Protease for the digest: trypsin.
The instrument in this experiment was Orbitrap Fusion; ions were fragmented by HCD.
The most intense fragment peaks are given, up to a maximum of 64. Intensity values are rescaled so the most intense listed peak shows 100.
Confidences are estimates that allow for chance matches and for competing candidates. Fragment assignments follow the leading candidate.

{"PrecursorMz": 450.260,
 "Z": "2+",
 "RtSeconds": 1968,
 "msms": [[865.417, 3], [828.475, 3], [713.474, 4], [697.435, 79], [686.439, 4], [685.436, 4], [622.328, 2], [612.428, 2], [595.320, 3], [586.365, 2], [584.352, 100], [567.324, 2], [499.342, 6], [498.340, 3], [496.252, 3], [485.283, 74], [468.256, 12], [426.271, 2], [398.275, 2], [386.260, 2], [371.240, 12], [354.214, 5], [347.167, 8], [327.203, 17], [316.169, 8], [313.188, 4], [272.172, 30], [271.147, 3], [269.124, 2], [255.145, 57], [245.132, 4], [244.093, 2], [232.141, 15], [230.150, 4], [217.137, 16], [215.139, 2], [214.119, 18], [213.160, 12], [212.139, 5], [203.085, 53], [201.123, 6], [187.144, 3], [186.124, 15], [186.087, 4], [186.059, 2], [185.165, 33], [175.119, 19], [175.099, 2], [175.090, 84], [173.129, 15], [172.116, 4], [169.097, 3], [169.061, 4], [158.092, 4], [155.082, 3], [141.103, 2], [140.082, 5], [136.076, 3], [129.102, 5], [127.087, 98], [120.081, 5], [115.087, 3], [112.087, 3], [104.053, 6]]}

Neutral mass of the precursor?
898.505 Da, the result of (m/z minus 1.00728) times 2.

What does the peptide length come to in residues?
8 amino acid residues.

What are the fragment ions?
ion	m/z
y1	175.119
y2	272.172
y3	371.240
y4	485.283
y5	584.352
y6	697.435
y7	828.475
b2	203.085
b3	316.169
y1-NH3	158.092
y2-NH3	255.145
y3-NH3	354.214
y4-NH3	468.256
y5-NH3	567.324
a2	175.090
internal IV-CO	185.165
internal VN-CO	186.124
internal IV	213.160
internal VN	214.119
internal MI-CO	217.137
internal MI	245.132
internal VNV	313.188
internal IVN	327.203
internal IVNV	426.271
imm(M)	104.053
imm(R-NH3)	112.087

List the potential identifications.
AMIVNVPR - 99%